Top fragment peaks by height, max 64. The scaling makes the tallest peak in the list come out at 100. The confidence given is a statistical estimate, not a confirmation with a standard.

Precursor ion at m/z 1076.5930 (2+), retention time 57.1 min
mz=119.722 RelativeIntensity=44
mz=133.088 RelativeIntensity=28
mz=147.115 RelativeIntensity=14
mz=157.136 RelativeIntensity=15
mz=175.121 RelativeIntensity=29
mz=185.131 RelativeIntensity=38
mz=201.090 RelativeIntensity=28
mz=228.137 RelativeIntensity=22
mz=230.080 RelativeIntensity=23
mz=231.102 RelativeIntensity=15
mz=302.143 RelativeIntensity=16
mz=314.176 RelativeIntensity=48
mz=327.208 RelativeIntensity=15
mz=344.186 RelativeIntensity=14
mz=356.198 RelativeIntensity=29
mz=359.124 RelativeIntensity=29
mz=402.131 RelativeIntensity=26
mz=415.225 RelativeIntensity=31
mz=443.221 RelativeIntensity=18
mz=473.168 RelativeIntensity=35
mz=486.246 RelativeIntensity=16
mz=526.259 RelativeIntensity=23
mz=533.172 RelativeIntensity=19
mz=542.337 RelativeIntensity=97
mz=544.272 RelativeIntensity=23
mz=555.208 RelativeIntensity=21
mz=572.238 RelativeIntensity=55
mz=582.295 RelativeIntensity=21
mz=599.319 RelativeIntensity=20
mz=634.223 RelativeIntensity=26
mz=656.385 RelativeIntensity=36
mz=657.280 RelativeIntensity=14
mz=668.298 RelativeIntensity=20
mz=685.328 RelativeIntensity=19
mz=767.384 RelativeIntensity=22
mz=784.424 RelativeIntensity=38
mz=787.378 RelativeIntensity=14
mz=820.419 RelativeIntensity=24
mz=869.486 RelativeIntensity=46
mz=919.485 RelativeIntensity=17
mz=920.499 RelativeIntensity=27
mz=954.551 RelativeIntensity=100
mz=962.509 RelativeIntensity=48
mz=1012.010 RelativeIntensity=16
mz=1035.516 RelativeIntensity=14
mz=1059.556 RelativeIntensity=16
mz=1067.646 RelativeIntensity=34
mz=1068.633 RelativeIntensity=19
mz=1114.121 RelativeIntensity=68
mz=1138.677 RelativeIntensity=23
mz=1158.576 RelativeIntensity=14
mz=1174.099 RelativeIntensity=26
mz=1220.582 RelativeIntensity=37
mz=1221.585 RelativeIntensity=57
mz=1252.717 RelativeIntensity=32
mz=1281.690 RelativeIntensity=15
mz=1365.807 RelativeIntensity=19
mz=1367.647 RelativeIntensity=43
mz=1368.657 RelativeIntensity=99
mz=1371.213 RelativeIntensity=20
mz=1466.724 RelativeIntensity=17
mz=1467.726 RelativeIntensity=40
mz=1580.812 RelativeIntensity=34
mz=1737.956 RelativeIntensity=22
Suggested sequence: IAETPSGMLNAIGLQNPGLQK (confidence 99%)
Theoretical neutral mass: 2151.1358 Da
Error: +16.6 ppm
Cleavages seen: 12 of 20
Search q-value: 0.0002
Taxon: Brochothrix thermosphacta
Observed mass: 2151.171 Da
Assignments: 147.115 -> y1, 157.136 -> a2, 185.131 -> b2, 314.176 -> b3, 356.198 -> int. LQN, 415.225 -> b4, 486.246 -> int. PSGML, 542.337 -> y5, 599.319 -> b6, 656.385 -> y6, 787.378 -> b8, 869.486 -> y17 2+, 954.551 -> y9, 1067.646 -> y10, 1138.677 -> y11, 1252.717 -> y12, 1365.807 -> y13, 1737.956 -> y17
Probably co-isolated: NDENVLVFGEDVGNNGGVFR/2 at m/z 1076.02, with 175.121 -> y1, 230.080 -> b2, 359.124 -> b3, 473.168 -> b4, 572.238 -> b5, 685.328 -> b6, 820.419 -> y8, 919.485 -> y9, 1220.582 -> y12, 1367.647 -> y13, 1466.724 -> y14

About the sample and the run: Conditions of this sample: material: bacterial cells; medium: meat simulation medium; time: exponential growth phase. The sample was digested using trypsin. Instrument: Q Exactive HF-X, HCD.